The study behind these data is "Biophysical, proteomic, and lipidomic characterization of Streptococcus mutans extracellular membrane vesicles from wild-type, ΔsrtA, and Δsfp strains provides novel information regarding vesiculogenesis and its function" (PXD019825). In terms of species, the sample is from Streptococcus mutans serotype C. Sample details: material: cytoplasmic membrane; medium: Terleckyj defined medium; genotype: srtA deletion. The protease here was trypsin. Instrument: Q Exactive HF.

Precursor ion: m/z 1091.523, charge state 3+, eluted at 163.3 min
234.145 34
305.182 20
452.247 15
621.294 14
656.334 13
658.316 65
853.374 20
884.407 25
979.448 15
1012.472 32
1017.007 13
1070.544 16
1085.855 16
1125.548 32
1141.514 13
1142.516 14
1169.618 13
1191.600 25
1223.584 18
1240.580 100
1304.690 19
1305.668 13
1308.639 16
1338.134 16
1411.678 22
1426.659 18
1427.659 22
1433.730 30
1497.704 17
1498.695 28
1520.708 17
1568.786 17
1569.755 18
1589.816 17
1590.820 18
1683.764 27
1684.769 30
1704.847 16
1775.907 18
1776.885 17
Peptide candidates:
#1 VSAERDPEQIDWAADGVEIVLEATGFFASK plus a sodium ion in place of a proton (+21.982 Da), site not determined: good
Organism: Streptococcus mutans
Precursor neutral mass: 3271.547 Da
Marked peaks: 234.145 (y2); 305.182 (y3); 452.247 (y4); 656.334 (y6); 658.316 (b6); 884.407 (b8); 1012.472 (b9); 1017.007 (y19++); 1070.544 (y10); 1085.855 (precursor-NH3+++); 1125.548 (b10); 1169.618 (y11); 1240.580 (b11); 1426.659 (b12); 1427.659 (b12 isotope); 1433.730 (y13); 1497.704 (b13); 1498.695 (b13 isotope); 1589.816 (y15); 1590.820 (y15 isotope); 1683.764 (b15); 1684.769 (b15 isotope); 1704.847 (y16)